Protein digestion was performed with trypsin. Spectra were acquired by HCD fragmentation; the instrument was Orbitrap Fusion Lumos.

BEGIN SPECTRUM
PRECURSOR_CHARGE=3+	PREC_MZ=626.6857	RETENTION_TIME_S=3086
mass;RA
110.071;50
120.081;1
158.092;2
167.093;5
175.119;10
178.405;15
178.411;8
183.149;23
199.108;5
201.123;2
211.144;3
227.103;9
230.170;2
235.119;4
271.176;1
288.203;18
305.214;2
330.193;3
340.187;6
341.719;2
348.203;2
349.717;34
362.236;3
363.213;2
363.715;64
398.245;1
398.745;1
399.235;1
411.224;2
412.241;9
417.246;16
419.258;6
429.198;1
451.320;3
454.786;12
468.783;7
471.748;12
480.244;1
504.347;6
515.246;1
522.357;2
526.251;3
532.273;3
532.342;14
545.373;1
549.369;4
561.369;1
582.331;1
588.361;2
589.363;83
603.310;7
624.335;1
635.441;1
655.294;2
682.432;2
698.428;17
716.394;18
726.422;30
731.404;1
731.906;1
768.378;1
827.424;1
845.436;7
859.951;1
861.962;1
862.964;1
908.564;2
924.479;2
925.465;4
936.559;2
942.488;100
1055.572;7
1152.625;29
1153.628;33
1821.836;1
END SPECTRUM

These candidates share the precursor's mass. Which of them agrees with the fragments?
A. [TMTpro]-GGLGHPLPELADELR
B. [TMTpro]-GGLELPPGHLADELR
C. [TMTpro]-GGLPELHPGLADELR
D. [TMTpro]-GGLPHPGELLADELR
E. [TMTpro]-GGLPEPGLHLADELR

The answer is [TMTpro]-GGLGHPLPELADELR, option A.

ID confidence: 99%
Annotation: immonium H 110.07; y1-NH3 158.09; y1 175.12; int(PL-CO) 183.15; int(PE-CO) 199.11; int(PL) 211.14; int(PE) 227.10; int(HP) 235.12; y2-NH3 271.18; y2 288.20; whole tag 305.21; int(LPE) 340.19; int(HPL) 348.20; b1 362.24; b5++ 363.72; y3-H2O 399.24; int(PELA) 411.22; b6++ 412.24; y3 417.25; b2 419.26; int(ELAD) 429.20; b7++ 468.78; y8++ 471.75; a3 504.35; y4-NH3 515.25; int(PELAD) 526.25; y4 532.27; b3 532.34; a4 561.37; b4 589.36; y5 603.31; int(PELADE) 655.29; a5 698.43; y6 716.39; b5 726.42; b12++ 731.40; b12++ 13C 731.91; y7-H2O 827.42; y7 845.44; a7 908.56; y8-H2O 924.48; y8-NH3 925.47; b7 936.56; y8 942.49; y9 1055.57; y10 1152.63; y10 13C 1153.63